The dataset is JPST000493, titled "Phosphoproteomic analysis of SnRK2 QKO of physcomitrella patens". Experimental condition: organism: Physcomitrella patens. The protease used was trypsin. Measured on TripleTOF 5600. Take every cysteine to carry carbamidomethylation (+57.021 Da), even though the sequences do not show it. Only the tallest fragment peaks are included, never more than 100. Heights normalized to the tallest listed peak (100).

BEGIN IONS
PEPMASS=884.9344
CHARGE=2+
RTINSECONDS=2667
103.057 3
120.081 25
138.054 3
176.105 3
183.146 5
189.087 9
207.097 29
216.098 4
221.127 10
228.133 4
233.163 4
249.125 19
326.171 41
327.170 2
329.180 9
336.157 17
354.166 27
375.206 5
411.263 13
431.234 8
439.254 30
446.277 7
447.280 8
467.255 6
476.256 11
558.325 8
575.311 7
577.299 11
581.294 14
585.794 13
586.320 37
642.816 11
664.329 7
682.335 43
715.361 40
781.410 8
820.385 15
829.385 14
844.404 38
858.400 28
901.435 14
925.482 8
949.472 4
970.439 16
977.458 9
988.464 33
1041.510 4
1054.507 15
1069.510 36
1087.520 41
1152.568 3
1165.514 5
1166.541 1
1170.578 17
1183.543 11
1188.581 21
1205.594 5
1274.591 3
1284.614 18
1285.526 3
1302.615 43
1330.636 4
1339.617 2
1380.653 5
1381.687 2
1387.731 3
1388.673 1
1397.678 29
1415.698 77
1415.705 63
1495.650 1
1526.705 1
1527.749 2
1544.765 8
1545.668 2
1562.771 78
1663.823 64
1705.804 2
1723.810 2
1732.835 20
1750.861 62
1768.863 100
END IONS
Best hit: IDPINERSFICNYK
Chance of being right: 40%
Neutral mass: 1767.854 Da
Annotated peaks:
| m/z | ion |
|---|---|
| 120.081 | immonium F |
| 326.171 | b3 |
| 411.263 | a4 |
| 439.254 | b4 |
| 664.329 | b6-18 |
| 682.335 | b6 |
| 844.404 | y6 |
| 925.482 | b8 |
| 1069.510 | y8-18 |
| 1087.520 | y8 |
| 1330.636 | y10 |
| 1768.863 | precursor |